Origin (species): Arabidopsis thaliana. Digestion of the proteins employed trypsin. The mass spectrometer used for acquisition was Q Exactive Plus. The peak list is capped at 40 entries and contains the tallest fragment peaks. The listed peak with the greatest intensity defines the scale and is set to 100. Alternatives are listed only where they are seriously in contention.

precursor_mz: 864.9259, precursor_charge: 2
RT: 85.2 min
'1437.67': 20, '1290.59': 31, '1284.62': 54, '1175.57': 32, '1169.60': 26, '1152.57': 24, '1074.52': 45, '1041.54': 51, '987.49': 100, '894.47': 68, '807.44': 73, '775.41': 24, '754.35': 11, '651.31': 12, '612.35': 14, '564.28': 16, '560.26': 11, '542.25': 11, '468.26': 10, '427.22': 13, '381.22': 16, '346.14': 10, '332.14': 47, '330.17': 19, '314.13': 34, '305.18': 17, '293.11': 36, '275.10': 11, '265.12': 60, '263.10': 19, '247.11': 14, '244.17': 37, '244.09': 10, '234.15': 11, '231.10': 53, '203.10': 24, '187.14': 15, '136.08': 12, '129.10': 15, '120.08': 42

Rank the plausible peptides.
{"TETLDQFSPELSHPK": "99%"}

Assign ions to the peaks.
807.44 → y7
894.47 → y8
1284.62 → y11
231.10 → b2
1041.54 → y9
332.14 → b3
120.08 → Imm-F
244.17 → y2
314.13 → b3-H2O
1169.60 → y10
203.10 → a2
1152.57 → y10-NH3
330.17 → int(TLD)
564.28 → int(PELSH)
381.22 → y3
129.10 → y1-H2O
427.22 → b4-H2O
560.26 → b5
542.25 → b5-H2O
468.26 → y4
244.09 → int(DQ)
Looks chimeric with: EYFDTSPDYGHLASK (2+), giving y2 234.15, b2 293.11, y3 305.18, y6 612.35, y7 775.41, y9 987.49, y10 1074.52, y11 1175.57, y12 1290.59, y13 1437.67